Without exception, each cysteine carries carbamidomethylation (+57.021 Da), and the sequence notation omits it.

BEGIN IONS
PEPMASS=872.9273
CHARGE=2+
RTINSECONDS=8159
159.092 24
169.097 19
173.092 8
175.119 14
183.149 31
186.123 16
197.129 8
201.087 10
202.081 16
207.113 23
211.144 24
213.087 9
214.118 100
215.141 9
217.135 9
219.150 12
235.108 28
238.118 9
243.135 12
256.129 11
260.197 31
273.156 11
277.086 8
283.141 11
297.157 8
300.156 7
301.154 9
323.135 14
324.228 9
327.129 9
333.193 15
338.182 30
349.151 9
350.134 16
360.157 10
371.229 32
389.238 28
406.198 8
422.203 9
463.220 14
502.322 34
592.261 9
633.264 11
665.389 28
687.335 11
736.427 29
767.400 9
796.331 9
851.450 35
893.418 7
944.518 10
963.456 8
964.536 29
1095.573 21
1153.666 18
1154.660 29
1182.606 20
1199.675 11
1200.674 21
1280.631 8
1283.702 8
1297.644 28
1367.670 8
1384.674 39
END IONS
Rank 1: GGVFSN(+0.98)SMLDAYIELK (0.99)
Theoretical neutral mass: 1743.8389 Da
Error: +0.6 ppm
Backbone bonds with an ion: 12 of 15
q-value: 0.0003
Source protein: Glutamine synthetase (glnA, Q1LLN5)
Residues whose order the peaks leave open: G1-V3, L15-K16
Fragment annotation: 260.197 is y2, 389.238 is y3, 502.322 is y4, 665.389 is y5, 736.427 is y6, 851.450 is y7, 964.536 is y8, 1095.573 is y9, 1182.606 is y10, 1297.644 is y11, 1384.674 is y12, 214.118 is b3, 371.229 is y3-H2O, 186.123 is a3, 207.113 is internal FS-CO, 235.108 is internal FS, 243.135 is internal IE, 300.156 is internal LDA, 350.134 is internal FSN(+0.98), 360.157 is internal MLD, 406.198 is internal YIE, 463.220 is internal LDAY

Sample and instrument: Taxon: Cupriavidus metallidurans CH34. Experimental condition: medium: Tris-buffered mineral salt medium with sodium gluconate. The digest was prepared with trypsin. Recorded with HCD fragmentation (instrument: Orbitrap Exploris 480).